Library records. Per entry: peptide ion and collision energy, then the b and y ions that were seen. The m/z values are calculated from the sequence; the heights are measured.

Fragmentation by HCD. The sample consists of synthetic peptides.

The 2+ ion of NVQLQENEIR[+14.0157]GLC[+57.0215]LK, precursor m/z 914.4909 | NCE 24
* 214.12 (120) "b2+"
* 260.20 (100) "y2+"
* 342.18 (410) "b3+"
* 420.23 (490) "y3+"
* 455.26 (130) "b4+"
* 590.33 (150) "y5+"
* 760.45 (140) "y6+"
* 784.90 (180) "b13++"
* 807.94 (999) "y13++"
* 1116.62 (350) "y9+"
* 1238.65 (180) "b10+"
* 1245.66 (350) "y10+"
* 1373.72 (190) "y11+"
* 1408.75 (480) "b12+"
* 1486.80 (180) "y12+"

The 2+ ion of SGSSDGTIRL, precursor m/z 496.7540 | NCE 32
* 132.10 (20) "y1+"
* 145.06 (480) "b2+"
* 232.09 (180) "b3+"
* 288.20 (150) "y2+"
* 381.21 (30) "y7++"
* 401.29 (160) "y3+"
* 431.21 (20) "b9++"
* 434.15 (30) "b5+"
* 502.33 (170) "y4+"
* 559.36 (999) "y5+"
* 674.38 (849) "y6+"
* 761.42 (779) "y7+"
* 848.45 (370) "y8+"
* 905.47 (130) "y9+"

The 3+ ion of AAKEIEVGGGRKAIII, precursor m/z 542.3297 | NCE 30
* 132.10 (575) "y1+"
* 143.08 (182) "b2+"
* 245.19 (394) "y2+"
* 271.18 (151) "b3+"
* 321.68 (61) "b6++"
* 400.22 (212) "b4+"
* 442.79 (91) "y9++"
* 492.32 (272) "y10++"
* 513.30 (242) "b5+"
* 534.79 (121) "b11++"
* 556.84 (182) "y11++"
* 613.39 (636) "y12++"
* 634.36 (272) "b13++"
* 642.35 (484) "b6+"
* 677.91 (999) "y13++"
* 690.90 (878) "b14++"
* 741.41 (151) "b7+"
* 741.95 (454) "y14++"
* 747.44 (333) "b15++"
* 884.57 (212) "y9+"

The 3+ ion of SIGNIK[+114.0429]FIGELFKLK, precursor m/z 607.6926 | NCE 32
* 147.11 (100) "y1+"
* 201.12 (330) "b2+"
* 258.14 (50) "b3+"
* 260.20 (150) "y2+"
* 372.19 (50) "b4+"
* 388.29 (120) "y3+"
* 389.25 (40) "y6++"
* 417.76 (70) "y7++"
* 474.30 (40) "y8++"
* 485.27 (50) "b5+"
* 535.36 (180) "y4+"
* 547.83 (40) "y9++"
* 648.44 (160) "y5+"
* 668.90 (290) "y10++"
* 725.45 (220) "y11++"
* 727.41 (70) "b6+"
* 777.49 (110) "y6+"
* 782.47 (150) "y12++"
* 810.98 (999) "y13++"
* 834.51 (889) "y7+"
* 874.48 (130) "b7+"
* 947.59 (320) "y8+"
* 1094.66 (470) "y9+"
* 1336.80 (110) "y10+"

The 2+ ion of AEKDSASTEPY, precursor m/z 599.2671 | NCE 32
* 182.08 (80) "y1+"
* 201.09 (20) "b2+"
* 279.13 (999) "y2+"
* 444.21 (40) "b4+"
* 531.24 (20) "b5+"
* 602.28 (50) "b6+"
* 689.31 (30) "b7+"
* 754.33 (20) "y7+"
* 790.36 (20) "b8+"
* 919.40 (150) "b9+"
* 997.45 (10) "y9+"

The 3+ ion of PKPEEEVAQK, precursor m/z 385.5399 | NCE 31
* 147.11 (559) "y1+"
* 173.61 (20) "y3++"
* 223.14 (60) "y4++"
* 226.15 (480) "b2+"
* 226.63 (20) "b4++"
* 275.17 (230) "y2+"
* 291.15 (90) "b5++"
* 323.21 (10) "b3+"
* 346.21 (999) "y3+"
* 355.67 (190) "b6++"
* 405.21 (60) "b7++"
* 445.28 (529) "y4+"
* 452.25 (50) "b4+"
* 465.23 (80) "y8++"
* 504.75 (10) "b9++"
* 529.28 (110) "y9++"
* 574.32 (170) "y5+"
* 581.29 (80) "b5+"
* 703.36 (60) "y6+"
* 710.34 (230) "b6+"
* 809.40 (50) "b7+"
* 832.40 (30) "y7+"
* 880.44 (40) "b8+"
* 929.46 (30) "y8+"

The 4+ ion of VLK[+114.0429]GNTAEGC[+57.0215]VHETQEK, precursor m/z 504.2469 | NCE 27
* 147.11 (50) "y1+"
* 213.16 (150) "b2+"
* 276.16 (20) "y2+"
* 313.68 (10) "b5++"
* 364.21 (50) "b6++"
* 386.19 (50) "y6++"
* 399.73 (20) "b7++"
* 404.21 (10) "y3+"
* 429.86 (20) "y11+++"
* 435.72 (40) "y7++"
* 455.30 (40) "b3+"
* 463.54 (10) "y12+++"
* 505.26 (70) "y4+"
* 512.32 (10) "b4+"
* 515.73 (50) "y8++"
* 544.25 (509) "y9++"
* 601.28 (420) "y15+++"
* 608.77 (999) "y10++"
* 622.31 (10) "b11++"
* 626.36 (60) "b5+"
* 634.30 (160) "y5+"
* 638.97 (200) "y16+++"
* 644.29 (470) "y11++"
* 694.81 (100) "y12++"
* 727.41 (90) "b6+"
* 751.83 (40) "y13++"
* 771.36 (170) "y6+"
* 780.34 (100) "y14++"
* 798.45 (20) "b7+"
* 870.43 (40) "y7+"
* 1087.48 (20) "y9+"